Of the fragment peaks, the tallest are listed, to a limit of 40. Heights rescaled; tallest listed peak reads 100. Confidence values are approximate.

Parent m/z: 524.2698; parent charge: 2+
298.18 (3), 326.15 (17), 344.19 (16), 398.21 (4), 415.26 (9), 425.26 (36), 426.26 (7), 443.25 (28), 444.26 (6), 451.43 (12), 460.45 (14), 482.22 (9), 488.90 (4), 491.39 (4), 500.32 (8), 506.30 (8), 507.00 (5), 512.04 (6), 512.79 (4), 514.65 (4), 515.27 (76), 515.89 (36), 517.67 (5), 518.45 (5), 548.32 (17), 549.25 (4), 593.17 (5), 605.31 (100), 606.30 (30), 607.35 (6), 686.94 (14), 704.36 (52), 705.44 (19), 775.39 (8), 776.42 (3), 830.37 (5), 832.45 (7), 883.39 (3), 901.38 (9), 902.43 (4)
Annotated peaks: 491.39 is y4 | 548.32 is y5 | 605.31 is y6 | 704.36 is y7 | 775.39 is y8 | 832.45 is y9 | 460.45 is y10²⁺ | 488.90 is y11²⁺ | 344.19 is b5 | 443.25 is b6 | 500.32 is b7 | 830.37 is b10 | 901.38 is b11 | 451.43 is y10-H2O²⁺ | 326.15 is b5-H2O | 425.26 is b6-H2O | 482.22 is b7-H2O | 883.39 is b11-H2O | 415.26 is a6 | 515.27 is precursor-H2O²⁺ | 426.26 is b6-H2O isotope | 444.26 is b6 isotope | 549.25 is y5 isotope | 606.30 is y6 isotope | 705.44 is y7 isotope | 776.42 is y8 isotope
Call: AGSGAVGGC[+57.0215]LAK - 90%
Calculated monoisotopic mass: 1046.5179 Da
Share of listed intensity explained: 82%
Bond coverage: 10 of 11
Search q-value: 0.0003
Observed mass: 1046.525 Da
Order not fixed by the main ion series: C9-L10

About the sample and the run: Sample conditions: run type: standard; material: synthetic tryptic peptide pool. Spectra were acquired by CID fragmentation; the instrument was Orbitrap Fusion ETD. Fragment masses are of low resolution, good to about 0.5 m/z. The peptides are synthetic standards.